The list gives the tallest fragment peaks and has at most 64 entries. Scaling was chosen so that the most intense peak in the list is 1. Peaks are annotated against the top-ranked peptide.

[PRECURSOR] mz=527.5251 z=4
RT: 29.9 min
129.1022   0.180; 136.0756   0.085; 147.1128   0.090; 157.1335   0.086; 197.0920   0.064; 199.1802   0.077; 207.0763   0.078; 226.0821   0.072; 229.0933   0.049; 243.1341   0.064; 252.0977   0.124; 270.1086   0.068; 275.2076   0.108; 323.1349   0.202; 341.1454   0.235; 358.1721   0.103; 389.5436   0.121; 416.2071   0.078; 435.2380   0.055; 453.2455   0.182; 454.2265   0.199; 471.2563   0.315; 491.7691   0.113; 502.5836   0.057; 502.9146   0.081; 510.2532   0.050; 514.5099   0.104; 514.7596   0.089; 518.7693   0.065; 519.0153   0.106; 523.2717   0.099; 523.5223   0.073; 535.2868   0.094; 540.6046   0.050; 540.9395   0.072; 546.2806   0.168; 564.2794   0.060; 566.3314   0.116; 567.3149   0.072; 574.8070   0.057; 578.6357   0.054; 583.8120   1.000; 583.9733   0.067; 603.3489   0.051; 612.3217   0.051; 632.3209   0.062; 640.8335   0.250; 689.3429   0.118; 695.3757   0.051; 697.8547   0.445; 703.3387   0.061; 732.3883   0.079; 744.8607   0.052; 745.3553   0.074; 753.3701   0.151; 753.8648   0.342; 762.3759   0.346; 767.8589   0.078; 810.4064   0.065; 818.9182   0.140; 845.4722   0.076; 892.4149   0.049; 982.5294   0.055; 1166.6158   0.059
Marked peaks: no ion series assigned
Sequence: unidentified
Neutral mass: 2106.071 Da

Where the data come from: Sample origin: Caenorhabditis elegans. Sample details: treatment: BS3 cross-linking; dose: 0.5 mM BS3; extract: in-gel trypsin digest of cross-linked bands. The protein sample was treated with trypsin for digestion. MS instrument: Orbitrap Ascend.